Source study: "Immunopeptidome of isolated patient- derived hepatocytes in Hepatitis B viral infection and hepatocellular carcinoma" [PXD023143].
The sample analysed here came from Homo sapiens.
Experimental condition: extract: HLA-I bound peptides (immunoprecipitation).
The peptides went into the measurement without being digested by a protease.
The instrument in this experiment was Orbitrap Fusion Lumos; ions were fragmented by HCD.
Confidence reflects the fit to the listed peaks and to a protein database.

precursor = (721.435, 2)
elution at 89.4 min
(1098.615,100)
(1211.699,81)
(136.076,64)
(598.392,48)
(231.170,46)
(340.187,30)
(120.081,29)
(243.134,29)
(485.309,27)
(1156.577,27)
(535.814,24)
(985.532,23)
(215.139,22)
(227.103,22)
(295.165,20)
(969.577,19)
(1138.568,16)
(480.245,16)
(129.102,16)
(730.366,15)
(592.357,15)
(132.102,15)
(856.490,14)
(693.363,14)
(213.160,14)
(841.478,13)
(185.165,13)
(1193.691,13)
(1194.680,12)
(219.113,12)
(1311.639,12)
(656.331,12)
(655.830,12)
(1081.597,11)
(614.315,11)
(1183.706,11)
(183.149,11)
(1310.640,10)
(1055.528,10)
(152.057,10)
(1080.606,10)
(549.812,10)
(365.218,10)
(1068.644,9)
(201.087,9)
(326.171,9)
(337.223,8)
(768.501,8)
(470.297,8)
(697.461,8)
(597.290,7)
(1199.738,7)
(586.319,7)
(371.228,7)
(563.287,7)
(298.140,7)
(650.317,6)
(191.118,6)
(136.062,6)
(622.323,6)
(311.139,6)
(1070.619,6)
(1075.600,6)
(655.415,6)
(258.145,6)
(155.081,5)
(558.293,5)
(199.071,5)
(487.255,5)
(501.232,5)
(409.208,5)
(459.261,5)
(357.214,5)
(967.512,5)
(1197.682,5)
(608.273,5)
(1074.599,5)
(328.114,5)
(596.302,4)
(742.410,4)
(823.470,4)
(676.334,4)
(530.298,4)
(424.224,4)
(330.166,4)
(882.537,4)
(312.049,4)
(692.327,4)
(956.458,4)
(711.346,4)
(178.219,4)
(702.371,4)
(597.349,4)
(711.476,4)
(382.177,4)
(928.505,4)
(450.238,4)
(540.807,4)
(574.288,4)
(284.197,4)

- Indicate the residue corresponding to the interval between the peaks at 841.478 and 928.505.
  Subtraction gives 87.027, which matches the residue mass of serine (S) (87.032).

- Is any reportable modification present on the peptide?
  No modifications to list.

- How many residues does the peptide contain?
  It contains 14 residues.

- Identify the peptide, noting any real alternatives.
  {"LESNGIKVSGLLVL": "99%"}

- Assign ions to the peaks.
  y1 (132.102), y2-H2O (213.160), a2 (215.139), y2 (231.170), b2 (243.134), SGL internal (258.145), GLL internal (284.197), b3 (330.166), VSGL internal (357.214), SGLL internal (371.228), b5 (501.232), b11-H2O^2 (540.807), b11^2 (549.812), a6 (586.319), b6-H2O (596.302), b6-NH3 (597.290), b12-H2O^2 (597.349), b6 (614.315), b7 (742.410), b8-H2O (823.470), b8 (841.478), b9 (928.505), b10-H2O (967.512), b10 (985.532), a11 (1070.619), b11-H2O (1080.606), b11-NH3 (1081.597), b11 (1098.615), a12 (1183.706), b12-H2O (1193.691), b12-NH3 (1194.680), y12 (1199.738), b12 (1211.699)